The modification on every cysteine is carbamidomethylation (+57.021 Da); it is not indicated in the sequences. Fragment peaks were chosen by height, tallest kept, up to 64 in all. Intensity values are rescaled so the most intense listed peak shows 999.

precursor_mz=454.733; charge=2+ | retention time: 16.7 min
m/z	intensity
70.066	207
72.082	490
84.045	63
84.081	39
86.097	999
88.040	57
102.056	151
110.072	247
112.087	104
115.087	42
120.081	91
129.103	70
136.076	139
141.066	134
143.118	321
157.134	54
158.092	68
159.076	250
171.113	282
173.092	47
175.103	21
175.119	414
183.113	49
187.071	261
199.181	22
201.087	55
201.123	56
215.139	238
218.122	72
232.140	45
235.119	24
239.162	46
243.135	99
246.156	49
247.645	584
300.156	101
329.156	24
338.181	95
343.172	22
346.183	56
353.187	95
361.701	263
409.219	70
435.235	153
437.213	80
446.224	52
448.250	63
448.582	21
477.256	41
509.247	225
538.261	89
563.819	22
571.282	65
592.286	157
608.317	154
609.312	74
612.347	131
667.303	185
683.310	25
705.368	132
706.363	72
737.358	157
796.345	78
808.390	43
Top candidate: GELDRYR
Reliability: probable
Elemental formula: C38H61N13O13
Calculated mass: 907.4512 Da
Explained intensity: 41%
Order not shown by the fragments: G1-E2, D4-R5
Matched peaks: imm(L/I) 86.097 | y1 175.119 | y5^2 361.701 | b2 187.071 | a2 159.076 | y4-NH3 592.286 | imm(E) 102.056 | imm(Y) 136.076 | y5-NH3 705.368 | imm(R-NH3) 112.087 | b3 300.156 | y2 338.181 | y5-NH3^2 353.187 | y4 609.312 | y1-NH3 158.092 | b5 571.282 | imm(E-H2O) 84.045 | imm(D) 88.040 | precursor-NH3^2 446.224 | y3-NH3 477.256

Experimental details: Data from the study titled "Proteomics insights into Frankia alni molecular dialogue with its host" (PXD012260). Sample: Frankia alni ACN14a. Proteins briefly run into SDS-PAGE, excised as a single band, trypsin-digested; peptides analysed by nanoLC-MS/MS on a Q Exactive HF. Recorded for this sample: strain: ACN14a. Digestion of the proteins employed trypsin.